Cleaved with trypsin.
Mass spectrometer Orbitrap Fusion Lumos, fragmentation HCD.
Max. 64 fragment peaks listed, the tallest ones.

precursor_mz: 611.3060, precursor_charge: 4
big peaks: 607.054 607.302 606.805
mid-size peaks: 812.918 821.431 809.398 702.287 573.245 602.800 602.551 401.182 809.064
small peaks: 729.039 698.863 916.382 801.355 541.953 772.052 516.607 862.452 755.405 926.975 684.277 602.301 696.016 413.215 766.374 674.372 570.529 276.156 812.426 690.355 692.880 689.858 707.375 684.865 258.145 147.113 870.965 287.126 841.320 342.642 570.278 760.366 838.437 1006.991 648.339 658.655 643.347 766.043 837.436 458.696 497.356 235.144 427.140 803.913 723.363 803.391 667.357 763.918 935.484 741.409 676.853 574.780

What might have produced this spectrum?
{"QEVLSLRRENSTLDVEC(+57.02)HEK": "99%"}

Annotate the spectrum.
mz,ion
147.11,y1
258.15,y2-H2O
276.16,y2
287.13,y4 2+
342.64,y5-H2O 2+
401.18,y6 2+
413.22,y3
427.14,internal-EC(+57.02)H
458.70,y7 2+
573.25,y4
606.81,precursor-H2O 4+
607.05,precursor-NH3 4+
607.30,precursor-NH3 4+ iso1
648.34,b11-NH3 2+
684.28,y5-H2O
696.02,y17 3+
698.86,b12-NH3 2+
702.29,y5
707.38,b12 2+
729.04,y18 3+
755.41,b13-NH3 2+
763.92,b13 2+
766.04,b19 3+
766.37,b19 3+ iso1
772.05,y19 3+
801.36,y6
812.43,b14-H2O 2+
812.92,b14-NH3 2+
821.43,b14 2+
862.45,b15-NH3 2+
870.97,b15 2+
916.38,y7
926.98,b16-NH3 2+
935.48,b16 2+
1006.99,b17-NH3 2+

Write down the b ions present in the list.
b12, b13, b14, b15, b16 and b19.

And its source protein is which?
Spindle assembly abnormal protein 6 homolog (SASS6, Q6UVJ0, Homo sapiens), residues 294 to 313.

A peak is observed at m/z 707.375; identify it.
The annotation at m/z 707.375 is b12 2+, which stands for the first 12 residues (QEVLSLRRENST), charge 2+.

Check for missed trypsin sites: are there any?
Cleavage did not occur after R7 and R8; the total is 2.